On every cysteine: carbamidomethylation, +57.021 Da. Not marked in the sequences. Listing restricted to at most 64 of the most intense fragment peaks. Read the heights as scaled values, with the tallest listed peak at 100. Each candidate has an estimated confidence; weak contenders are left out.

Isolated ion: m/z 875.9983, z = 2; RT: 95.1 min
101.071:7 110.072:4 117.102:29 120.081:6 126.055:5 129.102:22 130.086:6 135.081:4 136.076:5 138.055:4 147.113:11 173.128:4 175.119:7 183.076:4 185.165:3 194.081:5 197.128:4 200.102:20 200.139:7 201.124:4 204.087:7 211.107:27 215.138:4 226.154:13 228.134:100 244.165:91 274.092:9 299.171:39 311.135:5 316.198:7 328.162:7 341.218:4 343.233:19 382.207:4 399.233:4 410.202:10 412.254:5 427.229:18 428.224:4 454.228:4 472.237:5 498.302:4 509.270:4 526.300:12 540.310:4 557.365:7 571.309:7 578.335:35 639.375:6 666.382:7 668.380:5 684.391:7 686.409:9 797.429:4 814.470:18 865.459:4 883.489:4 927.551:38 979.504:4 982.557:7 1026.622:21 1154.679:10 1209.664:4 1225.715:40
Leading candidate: (ac)-QKQVAQVIQETIVPK
How sure: 0.40
Competing matches: (ac)-QKVQAQVIQETIVPK [0.35]
The order of two neighbouring residues is in doubt.
Precursor neutral mass: 1749.982 Da
What each peak is under the best match: 101.071: Imm-Q, 129.102: y1-H2O, 130.086: y1-NH3, 147.113: y1, 197.128: internal VP, 200.102: internal AQ, 200.139: internal QV-CO, 215.138: internal TI, 226.154: y2-H2O, 228.134: internal QV, 244.165: y2, 299.171: b2, 341.218: internal QVI, 343.233: y3, 399.233: a3, 410.202: b3-NH3, 412.254: internal AQVI, 427.229: b3, 472.237: internal IQET, 498.302: a4, 509.270: b4-NH3, 526.300: b4, 557.365: y5, 686.409: y6, 814.470: y7, 927.551: y8, 1026.622: y9, 1154.679: y10, 1225.715: y11

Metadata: This sample is of Homo sapiens origin. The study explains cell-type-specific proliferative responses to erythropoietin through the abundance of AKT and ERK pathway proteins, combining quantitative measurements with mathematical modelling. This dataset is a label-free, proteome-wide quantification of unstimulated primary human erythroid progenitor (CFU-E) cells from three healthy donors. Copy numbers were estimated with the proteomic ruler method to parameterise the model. Conditions of this sample: strain: primary erythroid progenitor (CFU-E) cells; material: whole cell lysate; clinical group: healthy donor; treatment: unstimulated, growth factor deprived; method: label-free LC-MS/MS, Q Exactive. Note that fragmentation was by HCD.